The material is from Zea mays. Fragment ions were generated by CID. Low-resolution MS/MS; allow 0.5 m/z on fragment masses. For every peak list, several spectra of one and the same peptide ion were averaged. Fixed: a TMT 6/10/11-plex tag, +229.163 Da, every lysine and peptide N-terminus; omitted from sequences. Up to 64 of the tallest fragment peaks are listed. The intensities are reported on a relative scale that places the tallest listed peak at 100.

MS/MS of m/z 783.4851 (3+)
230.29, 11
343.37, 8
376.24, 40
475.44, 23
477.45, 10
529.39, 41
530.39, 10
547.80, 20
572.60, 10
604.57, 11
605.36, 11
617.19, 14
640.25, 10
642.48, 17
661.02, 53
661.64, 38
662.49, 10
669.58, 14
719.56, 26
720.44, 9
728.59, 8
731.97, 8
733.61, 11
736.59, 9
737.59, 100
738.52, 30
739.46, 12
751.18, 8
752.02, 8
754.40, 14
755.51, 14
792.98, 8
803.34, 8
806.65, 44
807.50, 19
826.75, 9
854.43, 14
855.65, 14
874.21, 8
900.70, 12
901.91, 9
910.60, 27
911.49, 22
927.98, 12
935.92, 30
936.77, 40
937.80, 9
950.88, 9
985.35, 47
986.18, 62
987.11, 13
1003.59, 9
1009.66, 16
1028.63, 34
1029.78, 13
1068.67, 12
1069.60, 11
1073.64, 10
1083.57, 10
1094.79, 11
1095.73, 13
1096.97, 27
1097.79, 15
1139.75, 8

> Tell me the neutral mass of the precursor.
First m/z − 1.00728, then × 3: 2347.433 Da.

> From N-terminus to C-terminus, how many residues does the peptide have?
15 residues in total.

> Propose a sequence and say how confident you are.
LADLLASDILKPYTK
Certainty: 0.99
Other possibilities: none

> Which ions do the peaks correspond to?
| m/z | ion |
|---|---|
| 343.37 | b1 |
| 376.24 | y1 |
| 477.45 | y2 |
| 529.39 | b3 |
| 530.39 | b3 13C |
| 604.57 | y6²⁺ |
| 642.48 | b4 |
| 661.02 | y7²⁺ |
| 737.59 | y4 |
| 738.52 | y4 13C |
| 755.51 | b5 |
| 806.65 | b11²⁺ |
| 910.60 | y12²⁺ |
| 936.77 | b13²⁺ |
| 1003.59 | y14²⁺ |
| 1028.63 | b8 |
| 1029.78 | b8 13C |
| 1094.79 | y5 |

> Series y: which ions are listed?
y1, y2, y4, y5, y6, y7, y12 and y14.

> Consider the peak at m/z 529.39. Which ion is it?
You are looking at b3 at m/z 529.39, which corresponds to the first 3 residues (LAD), charge 1+.

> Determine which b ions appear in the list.
b1, b3, b4, b5, b8, b11 and b13.